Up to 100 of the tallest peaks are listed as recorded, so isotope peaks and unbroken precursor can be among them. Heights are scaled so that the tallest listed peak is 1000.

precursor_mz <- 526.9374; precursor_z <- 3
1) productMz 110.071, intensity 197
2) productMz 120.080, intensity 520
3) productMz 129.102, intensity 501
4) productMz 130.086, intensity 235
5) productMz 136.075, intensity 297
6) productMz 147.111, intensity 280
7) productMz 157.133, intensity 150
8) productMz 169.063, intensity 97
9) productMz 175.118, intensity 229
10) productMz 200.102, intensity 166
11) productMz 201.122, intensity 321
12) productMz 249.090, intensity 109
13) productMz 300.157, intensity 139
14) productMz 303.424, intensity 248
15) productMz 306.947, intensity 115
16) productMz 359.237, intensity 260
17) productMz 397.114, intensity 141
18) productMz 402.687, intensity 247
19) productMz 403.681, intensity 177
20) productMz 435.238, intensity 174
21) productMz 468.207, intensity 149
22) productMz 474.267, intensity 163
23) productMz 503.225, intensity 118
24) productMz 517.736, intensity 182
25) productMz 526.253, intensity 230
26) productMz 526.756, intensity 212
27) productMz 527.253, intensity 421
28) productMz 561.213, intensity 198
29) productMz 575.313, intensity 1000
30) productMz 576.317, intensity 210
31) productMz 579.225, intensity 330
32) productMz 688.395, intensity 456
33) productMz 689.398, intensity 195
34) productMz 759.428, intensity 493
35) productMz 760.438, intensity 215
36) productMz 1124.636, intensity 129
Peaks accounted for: 175.118 y1 +R, 359.237 y3 +AL, 474.267 y4 +D, 575.313 y5 +T, 688.395 y6 +I, 759.428 y7 +A, 200.102 b2 +AQ, 579.225 b5 +MTM[+15.9949], 435.238 y8-H2O^2, 561.213 b5-H2O, 249.090 TM[+15.9949] internal, 300.157 DAL internal, 576.317 y5 iso1, 689.398 y6 iso1, 760.438 y7 iso1
Peptide call: AQMTM[+15.9949]IQAITDALR
Estimated probability: 0.55
Other possibilities: AQM[+15.9949]TMIQAITDALR 0.40
Source protein: Pyruvate dehydrogenase (E1 subunit beta) (BATR1942_05065, A0ABN3ZBK5); Position in protein: 2-15

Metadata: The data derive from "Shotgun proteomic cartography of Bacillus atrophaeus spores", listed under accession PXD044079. Source species: Bacillus atrophaeus ATCC 9372. Experimental condition: strain: ATCC 9372; material: spores; extract: SDS-PAGE single band, trypsin digest. Digestion of the proteins employed trypsin. Instrument = Q Exactive HF.